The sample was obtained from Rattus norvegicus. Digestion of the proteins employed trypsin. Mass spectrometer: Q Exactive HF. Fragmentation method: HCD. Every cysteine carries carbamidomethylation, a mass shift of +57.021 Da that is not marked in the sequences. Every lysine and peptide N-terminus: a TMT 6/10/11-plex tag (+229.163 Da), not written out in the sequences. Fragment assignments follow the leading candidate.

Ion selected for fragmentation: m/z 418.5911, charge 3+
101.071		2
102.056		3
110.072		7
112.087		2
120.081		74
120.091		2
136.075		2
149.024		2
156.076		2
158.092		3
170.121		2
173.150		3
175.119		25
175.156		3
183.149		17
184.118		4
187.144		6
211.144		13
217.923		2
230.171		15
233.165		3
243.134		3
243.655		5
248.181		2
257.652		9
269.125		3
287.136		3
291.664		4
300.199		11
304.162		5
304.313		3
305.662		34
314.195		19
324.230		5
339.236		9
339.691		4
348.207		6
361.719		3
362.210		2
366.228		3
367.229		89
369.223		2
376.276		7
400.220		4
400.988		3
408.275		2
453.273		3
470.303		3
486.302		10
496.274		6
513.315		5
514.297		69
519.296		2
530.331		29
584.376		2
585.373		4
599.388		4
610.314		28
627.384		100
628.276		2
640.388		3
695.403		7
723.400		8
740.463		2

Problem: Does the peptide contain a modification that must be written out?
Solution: No, none.

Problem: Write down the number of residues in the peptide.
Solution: A total of 8 residues.

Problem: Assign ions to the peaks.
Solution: 175.119: y1; 304.162: y2; 530.331: y4; 740.463: y6; 367.229: b1; 184.118: b1++; 514.297: b2; 257.652: b2++; 627.384: b3; 314.195: b3++; 158.092: y1-NH3; 287.136: y2-NH3; 400.220: y3-NH3; 339.236: a1; 486.302: a2; 599.388: a3; 183.149: int. LP-CO; 211.144: int. LP; 243.134: int. LE; 324.230: int. LPL; 453.273: int. PLLE; 102.056: imm. E; 110.072: imm. H; 112.087: imm. R-NH3; 120.081: imm. F; 230.171: cleaved tag

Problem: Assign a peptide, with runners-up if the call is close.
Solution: HFLPLLER [0.95]